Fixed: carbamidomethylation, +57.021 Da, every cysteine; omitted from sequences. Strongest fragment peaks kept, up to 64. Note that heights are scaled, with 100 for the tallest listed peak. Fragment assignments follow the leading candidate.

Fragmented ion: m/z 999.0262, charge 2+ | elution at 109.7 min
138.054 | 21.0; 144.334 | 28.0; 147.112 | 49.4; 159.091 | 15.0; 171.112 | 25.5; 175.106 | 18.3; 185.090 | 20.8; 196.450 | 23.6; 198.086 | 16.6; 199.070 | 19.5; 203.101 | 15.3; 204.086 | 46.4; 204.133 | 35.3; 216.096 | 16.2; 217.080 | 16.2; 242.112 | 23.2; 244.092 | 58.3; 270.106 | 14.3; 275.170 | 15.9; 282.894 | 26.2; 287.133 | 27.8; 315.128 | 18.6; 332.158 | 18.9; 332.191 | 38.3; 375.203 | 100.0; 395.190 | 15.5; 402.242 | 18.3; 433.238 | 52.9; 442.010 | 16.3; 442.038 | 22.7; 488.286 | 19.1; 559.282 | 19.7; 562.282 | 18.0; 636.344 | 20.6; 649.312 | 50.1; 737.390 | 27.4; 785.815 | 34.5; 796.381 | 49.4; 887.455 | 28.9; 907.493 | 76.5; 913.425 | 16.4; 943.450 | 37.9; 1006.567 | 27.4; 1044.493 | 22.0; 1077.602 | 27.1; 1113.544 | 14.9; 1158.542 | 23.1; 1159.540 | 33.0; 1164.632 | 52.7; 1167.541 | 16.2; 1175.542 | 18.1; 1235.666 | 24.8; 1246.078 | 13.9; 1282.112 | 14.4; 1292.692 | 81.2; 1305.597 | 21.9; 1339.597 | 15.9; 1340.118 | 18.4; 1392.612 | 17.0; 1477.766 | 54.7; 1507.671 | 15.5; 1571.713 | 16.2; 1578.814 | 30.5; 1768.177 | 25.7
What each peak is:
m/z 402.24: y3 +VQR
m/z 636.34: y5 +AY
m/z 737.39: y6 +T
m/z 907.49: y8 +GL
m/z 1006.57: y9 +V
m/z 1077.60: y10 +A
m/z 1164.63: y11 +S
m/z 1235.67: y12 +A
m/z 1292.69: y13 +G
m/z 1477.77: y15 +GQ
m/z 1578.81: y16 +T
m/z 171.11: b2 +AV
m/z 559.28: b6-H2O
m/z 198.09: int. GAS-H2O
m/z 216.10: int. GAS
m/z 287.13: int. TGQ
Putative IDs:
1. AVFTTGQGASAVGLTAYVQR 99%
Formula: C88H141N25O28
Monoisotopic mass: 1996.0378 Da
Explained intensity: 30%
Observed mass: 1996.038 Da
Order not shown by the fragments: A1-V2, F3-T4, G6-Q7, G13-L14, A16-Y17, V18-R20

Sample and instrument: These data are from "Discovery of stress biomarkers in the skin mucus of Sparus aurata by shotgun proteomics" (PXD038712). The sample originates from Sparus aurata. Sample conditions: material: skin mucus; treatment: repeated net-handling. Proteolytic enzyme: trypsin. Instrument: Q Exactive.